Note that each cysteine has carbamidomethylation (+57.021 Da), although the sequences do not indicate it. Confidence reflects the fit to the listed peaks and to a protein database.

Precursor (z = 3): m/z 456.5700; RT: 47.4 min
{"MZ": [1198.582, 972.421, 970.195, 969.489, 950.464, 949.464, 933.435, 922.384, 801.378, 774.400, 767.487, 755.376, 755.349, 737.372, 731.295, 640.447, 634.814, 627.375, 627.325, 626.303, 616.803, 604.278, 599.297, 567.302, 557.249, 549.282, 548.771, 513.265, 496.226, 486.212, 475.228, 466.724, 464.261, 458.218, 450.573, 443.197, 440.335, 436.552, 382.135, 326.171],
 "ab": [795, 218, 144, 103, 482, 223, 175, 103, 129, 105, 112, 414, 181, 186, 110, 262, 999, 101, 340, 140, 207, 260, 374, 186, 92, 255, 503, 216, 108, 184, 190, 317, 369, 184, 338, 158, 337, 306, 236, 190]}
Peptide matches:
- VATFGHQYAFAR (near certain, 99%)
Backbone bonds with an ion: 7 of 11
Protein: Uncharacterized protein (CHLRE_02g077200v5, A0A2K3E093)
Measured neutral mass: 1366.688 Da
Residues whose order the peaks leave open: G5-H6, A9-R12
Fragment matches: y11^2+ 634.814; y9^2+ 548.771; y6 755.376; y10^2+ 599.297; y4 464.261; y5 627.325; y8-NH3^2+ 466.724; y8 949.464; y8^2+ 475.228; int GHQY 486.212; y11-NH3^2+ 626.303

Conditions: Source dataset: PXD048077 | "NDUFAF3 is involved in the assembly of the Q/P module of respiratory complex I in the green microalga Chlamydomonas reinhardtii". Sample organism: Chlamydomonas reinhardtii. Recorded for this sample: material: purified mitochondria; extract: immunoprecipitation eluate. Protease: trypsin. Mass spectrometer used: Q Exactive.